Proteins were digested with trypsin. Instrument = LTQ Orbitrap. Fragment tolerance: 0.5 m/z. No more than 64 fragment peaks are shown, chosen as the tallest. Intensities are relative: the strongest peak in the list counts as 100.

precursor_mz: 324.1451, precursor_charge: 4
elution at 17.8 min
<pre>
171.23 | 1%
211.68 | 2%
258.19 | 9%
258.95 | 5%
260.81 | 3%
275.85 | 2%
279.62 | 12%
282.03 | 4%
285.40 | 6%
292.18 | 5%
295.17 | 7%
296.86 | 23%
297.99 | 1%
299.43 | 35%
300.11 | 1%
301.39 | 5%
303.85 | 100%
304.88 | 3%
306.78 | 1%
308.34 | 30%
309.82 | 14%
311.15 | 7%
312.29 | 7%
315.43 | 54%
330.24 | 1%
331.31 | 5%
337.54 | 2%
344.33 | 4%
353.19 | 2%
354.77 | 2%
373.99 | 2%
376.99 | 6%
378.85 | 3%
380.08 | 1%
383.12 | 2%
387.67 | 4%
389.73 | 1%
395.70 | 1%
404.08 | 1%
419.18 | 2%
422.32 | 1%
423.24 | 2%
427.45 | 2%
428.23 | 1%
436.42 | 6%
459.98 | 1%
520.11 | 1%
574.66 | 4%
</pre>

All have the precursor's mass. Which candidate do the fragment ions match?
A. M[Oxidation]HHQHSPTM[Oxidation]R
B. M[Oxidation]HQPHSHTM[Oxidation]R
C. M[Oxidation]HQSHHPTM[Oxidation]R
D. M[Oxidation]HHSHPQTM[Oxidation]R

Choose A, M[Oxidation]HHQHSPTM[Oxidation]R. How many b and y ions match? 15 for A, 7 for B, 11 for C and 9 for D.

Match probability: 95%
Assigned peaks: 303.85: y5^2+; 344.33: b5^2+; 387.67: b6^2+ +S